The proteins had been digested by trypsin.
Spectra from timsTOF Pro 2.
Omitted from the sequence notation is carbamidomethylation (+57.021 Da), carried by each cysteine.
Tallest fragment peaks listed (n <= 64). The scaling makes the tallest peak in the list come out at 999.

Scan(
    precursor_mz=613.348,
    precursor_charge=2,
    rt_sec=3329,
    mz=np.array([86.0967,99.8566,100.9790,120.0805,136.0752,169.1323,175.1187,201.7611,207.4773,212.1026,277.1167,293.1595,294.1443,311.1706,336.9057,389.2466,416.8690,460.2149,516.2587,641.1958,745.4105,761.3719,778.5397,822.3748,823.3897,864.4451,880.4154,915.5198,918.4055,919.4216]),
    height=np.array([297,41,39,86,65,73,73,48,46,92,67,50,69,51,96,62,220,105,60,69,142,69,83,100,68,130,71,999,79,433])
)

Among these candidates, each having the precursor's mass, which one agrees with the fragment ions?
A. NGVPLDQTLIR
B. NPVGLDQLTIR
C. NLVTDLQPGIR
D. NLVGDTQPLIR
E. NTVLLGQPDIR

B; NPVGLDQLTIR.

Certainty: 99%
Assignments: 175.12 (y1) | 389.25 (y3) | 745.41 (y6) | 915.52 (y8) | 212.10 (b2) | 311.17 (b3) | 293.16 (b3-H2O) | 294.14 (b3-NH3) | 86.10 (imm(L/I))